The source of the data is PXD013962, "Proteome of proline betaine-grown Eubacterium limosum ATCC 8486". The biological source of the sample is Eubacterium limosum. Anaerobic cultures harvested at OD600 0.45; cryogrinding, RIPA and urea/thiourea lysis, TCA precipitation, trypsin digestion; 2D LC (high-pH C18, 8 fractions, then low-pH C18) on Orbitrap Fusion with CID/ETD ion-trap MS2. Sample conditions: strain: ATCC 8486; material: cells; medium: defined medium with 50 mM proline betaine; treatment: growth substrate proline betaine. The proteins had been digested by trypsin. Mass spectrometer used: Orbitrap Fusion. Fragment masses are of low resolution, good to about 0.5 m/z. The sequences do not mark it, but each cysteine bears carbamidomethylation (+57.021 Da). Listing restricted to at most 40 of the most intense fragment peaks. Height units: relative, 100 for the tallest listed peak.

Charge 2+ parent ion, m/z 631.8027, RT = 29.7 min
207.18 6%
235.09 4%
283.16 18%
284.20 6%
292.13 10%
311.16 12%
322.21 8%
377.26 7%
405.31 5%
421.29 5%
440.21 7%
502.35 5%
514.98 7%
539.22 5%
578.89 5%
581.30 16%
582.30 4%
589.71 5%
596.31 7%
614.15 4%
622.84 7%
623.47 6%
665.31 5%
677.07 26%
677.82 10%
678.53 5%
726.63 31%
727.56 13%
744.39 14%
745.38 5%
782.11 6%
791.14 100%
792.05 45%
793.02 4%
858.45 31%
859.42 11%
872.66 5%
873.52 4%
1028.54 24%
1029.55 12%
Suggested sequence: AYGLNYCVFR
Match confidence: 0.99
Other possibilities: n/a
Calculated mass: 1261.5914 Da
Share of listed intensity explained: 38%
Peak annotations: y(2) (322.21), y(3) (421.29), y(4) (581.30), y(5) (744.39), y(6) (858.45), y(8) (1028.54), y(8)^2+ (514.98), y(9)^2+ (596.31), b(2) (235.09), b(3) (292.13), b(4) (405.31), b(5)-17 (502.35), b(6)-17 (665.31), a(2) (207.18), a(4) (377.26), precursor-18^2+ (622.84), y(4) 13C (582.30), y(5) 13C (745.38), y(6) 13C (859.42), y(8) 13C (1029.55)